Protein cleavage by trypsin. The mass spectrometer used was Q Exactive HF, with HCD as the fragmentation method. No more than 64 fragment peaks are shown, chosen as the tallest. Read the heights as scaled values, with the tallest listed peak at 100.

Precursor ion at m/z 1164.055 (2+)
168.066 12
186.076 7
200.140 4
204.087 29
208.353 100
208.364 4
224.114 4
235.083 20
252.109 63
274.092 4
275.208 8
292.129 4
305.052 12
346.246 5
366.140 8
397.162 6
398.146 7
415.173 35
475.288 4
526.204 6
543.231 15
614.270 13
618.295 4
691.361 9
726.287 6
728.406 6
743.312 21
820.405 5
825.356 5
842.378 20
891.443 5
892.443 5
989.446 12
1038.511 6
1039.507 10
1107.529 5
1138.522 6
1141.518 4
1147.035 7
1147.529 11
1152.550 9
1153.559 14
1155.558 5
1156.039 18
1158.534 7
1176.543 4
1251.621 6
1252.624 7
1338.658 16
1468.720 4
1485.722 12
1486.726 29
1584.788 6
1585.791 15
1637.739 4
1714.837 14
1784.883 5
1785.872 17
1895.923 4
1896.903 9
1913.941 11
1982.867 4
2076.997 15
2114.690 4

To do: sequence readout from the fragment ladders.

Precursor m/z 1164.055, charge 2+, neutral mass 2326.095 Da.

y ions read from the C-terminal end; the starting point is water plus a proton (19.018):
y2 275.208: +256.190 = tentatively K + K
y3 346.246: +71.038 = A
y4 475.288: +129.042 = E
y6 691.361: +216.073 = a mass that would fit D + T, or E + S
y7 820.405: +129.044 = E
y8 891.443: +71.038 = A
y9 1038.511: +147.068 = F
y10 1152.550: +114.039 = N
y11 1251.621: +99.071 = V
y12 1338.658: +87.037 = S
y13 1485.722: +147.064 = F
y14 1584.788: +99.066 = V
y16 1784.883: +200.095 = a mass that would fit A + E
Last y ion to MH+: 542.22 = a gap of unknown composition

The b ions, taken from the N-terminus, build up from a proton (1.007):
b2 252.109: +251.102 = a mass that would fit H + N
b3 415.173: +163.064 = Y
b4 543.231: +128.058 = Q
b5 614.270: +71.039 = A
b6 743.312: +129.042 = E
b7 842.378: +99.066 = V
b8 989.446: +147.068 = F

Together the steps give <251.102>YQAEVFSVNFAE<216.073>EA<256.190>, with each open stretch written as its mass.

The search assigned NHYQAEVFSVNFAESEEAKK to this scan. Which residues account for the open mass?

Gap 251.102 -> NH (251.102)
Gap 216.073 -> SE (216.075)
Gap 256.190 -> KK (256.190)
Whole peptide: calculated 2326.087 Da, measured 2326.095.

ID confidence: 99%
Peak labels: 200.14 = AK internal, 224.11 = a2, 235.08 = b2-NH3, 252.11 = b2, 275.21 = y2, 292.13 = YQ internal, 346.25 = y3, 397.16 = b3-H2O, 398.15 = b3-NH3, 415.17 = b3, 475.29 = y4, 526.20 = b4-NH3, 543.23 = b4, 614.27 = b5, 691.36 = y6, 726.29 = b6-NH3, 743.31 = b6, 820.41 = y7, 825.36 = b7-NH3, 842.38 = b7, 891.44 = y8, 892.44 = y8 isotope, 989.45 = b8, 1038.51 = y9, 1152.55 = y10, 1158.53 = b10-NH3, 1251.62 = y11, 1252.62 = y11 isotope, 1338.66 = y12, 1485.72 = y13, 1584.79 = y14, 1784.88 = y16